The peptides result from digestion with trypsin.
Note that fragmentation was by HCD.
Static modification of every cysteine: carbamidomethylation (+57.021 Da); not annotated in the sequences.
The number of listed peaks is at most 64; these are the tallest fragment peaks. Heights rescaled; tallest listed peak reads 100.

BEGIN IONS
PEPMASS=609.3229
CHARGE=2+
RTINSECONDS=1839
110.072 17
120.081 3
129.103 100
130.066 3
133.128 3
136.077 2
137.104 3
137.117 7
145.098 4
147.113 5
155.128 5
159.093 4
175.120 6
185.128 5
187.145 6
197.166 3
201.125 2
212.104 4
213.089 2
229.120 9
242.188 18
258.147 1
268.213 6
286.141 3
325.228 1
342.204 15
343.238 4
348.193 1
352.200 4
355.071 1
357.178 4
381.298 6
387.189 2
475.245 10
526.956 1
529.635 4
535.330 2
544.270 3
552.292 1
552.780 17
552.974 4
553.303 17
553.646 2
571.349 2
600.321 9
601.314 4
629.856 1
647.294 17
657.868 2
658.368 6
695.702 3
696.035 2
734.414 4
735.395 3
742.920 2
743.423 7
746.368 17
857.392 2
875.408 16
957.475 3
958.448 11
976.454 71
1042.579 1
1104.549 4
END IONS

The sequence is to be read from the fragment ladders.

At charge 2+, a precursor m/z of 609.3229 gives a neutral mass of 1216.631 Da.

y ladder as read from the C-terminus, with water plus a proton (19.018) as the base:
y1 175.120: +156.102 = R
y3 475.245: +300.125 = a gap that fits H + Y, or N + W (order open)
y5 647.294: +172.049 = a gap that fits D + G (order open)
y6 746.368: +99.074 = V
y7 875.408: +129.040 = E
y8 976.454: +101.046 = T
y9 1104.549: +128.095 = K
From the final y ion to the whole peptide (MH+): 113.09 = L/I

Here is the b series, read from the N-terminus and starting from a proton (1.007):
b2 242.188: +241.181 = a gap that fits K + L/I (order open)
b3 343.238: +101.050 = T
b5 571.349: +228.111 = a gap that fits D + L/I, or E + V, or M + P (order open)

Together the steps give LKTEV(172.049 Da)(300.125 Da)R, with each open stretch written as its mass. Mass does not tell L from I, so L stands for either.

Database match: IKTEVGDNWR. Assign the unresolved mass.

GD accounts for the 172.049 gap (calc. 172.048).
NW accounts for the 300.125 gap (calc. 300.122).
Whole peptide: calculated 1216.620 Da, measured 1216.631.

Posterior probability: 99%
Peaks accounted for:
175.120,y1
475.245,y3
647.294,y5
746.368,y6
875.408,y7
976.454,y8
1104.549,y9
552.780,y9^2+
242.188,b2
343.238,b3
571.349,b5
857.392,y7-18
958.448,y8-18
544.270,y9-17^2+
325.228,b3-18
600.321,precursor-18^2+
201.125,int(EV-28)
229.120,int(EV)
286.141,int(EVG)
387.189,int(TEVG)
159.093,immonium W